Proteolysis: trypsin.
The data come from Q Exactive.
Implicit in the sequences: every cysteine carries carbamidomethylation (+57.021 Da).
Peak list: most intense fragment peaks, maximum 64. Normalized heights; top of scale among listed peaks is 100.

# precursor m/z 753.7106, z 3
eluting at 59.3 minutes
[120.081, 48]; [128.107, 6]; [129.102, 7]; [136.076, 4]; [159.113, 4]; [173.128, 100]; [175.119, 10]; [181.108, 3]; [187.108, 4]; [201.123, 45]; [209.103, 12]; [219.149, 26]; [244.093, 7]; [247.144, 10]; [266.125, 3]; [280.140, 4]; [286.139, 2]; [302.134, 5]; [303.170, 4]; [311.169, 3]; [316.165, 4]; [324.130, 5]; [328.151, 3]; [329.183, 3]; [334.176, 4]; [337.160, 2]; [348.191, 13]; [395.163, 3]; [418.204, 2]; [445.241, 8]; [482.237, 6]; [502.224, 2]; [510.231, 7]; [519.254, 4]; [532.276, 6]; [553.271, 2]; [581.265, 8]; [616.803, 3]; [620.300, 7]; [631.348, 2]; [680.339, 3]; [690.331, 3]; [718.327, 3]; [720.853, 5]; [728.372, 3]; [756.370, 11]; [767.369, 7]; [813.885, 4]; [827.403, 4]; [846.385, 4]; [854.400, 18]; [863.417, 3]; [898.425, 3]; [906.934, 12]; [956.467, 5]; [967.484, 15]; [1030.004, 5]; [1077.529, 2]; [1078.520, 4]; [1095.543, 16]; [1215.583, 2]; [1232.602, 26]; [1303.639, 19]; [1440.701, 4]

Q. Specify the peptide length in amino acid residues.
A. 20 amino acid residues.

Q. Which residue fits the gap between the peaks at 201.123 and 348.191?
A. It works out to 147.068, which fits phenylalanine (F) (residue mass 147.068).

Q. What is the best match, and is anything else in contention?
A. {"TVFVSVDAHAHQLSFTTNER": 0.99}

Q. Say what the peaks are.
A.
ion	m/z
a2+	173.13
imm F	120.08
b2+	201.12
int(VF-CO)	219.15
y10+	1232.60
y11+	1303.64
y7+	854.40
y9+	1095.54
y8+	967.48
b3+	348.19
y16++	906.93
int(AH)	209.10
y13++	756.37
int(VF)	247.14
y1+	175.12
y5+	620.30
y6+	767.37
int(NE)	244.09
y12++	720.85
int(SVD)	302.13
y18++	1030.00
int(DAH)	324.13
int(VS-CO)	159.11
int(VS)	187.11
int(FVS-H2O)	316.17
y4+	519.25
y14++	813.89
y9-NH3+	1078.52
y12+	1440.70
int(AHA)	280.14
int(FVS)	334.18
int(AH-CO)	181.11
int(QLS)	329.18
y16-NH3++	898.43
y10++	616.80
int(QLS-H2O)	311.17
int(HQ)	266.13
y15++	863.42
int(AHQ)	337.16
y10-NH3+	1215.58
y3+	418.20
y4-NH3+	502.22
y9-H2O+	1077.53
int(VDA)	286.14

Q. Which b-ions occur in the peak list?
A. b2 and b3.

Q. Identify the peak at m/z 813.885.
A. Ion y14++ is the peak at m/z 813.885: the last 14 residues (DAHAHQLSFTTNER), charge 2+.

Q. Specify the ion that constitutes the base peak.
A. The signal at m/z 173.128 is annotated a2+: the first 2 residues (TV), charge 1+, minus CO.

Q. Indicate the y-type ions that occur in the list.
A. y1, y3, y4, y5, y6, y7, y8, y9, y10, y11, y12, y13, y14, y15, y16 and y18.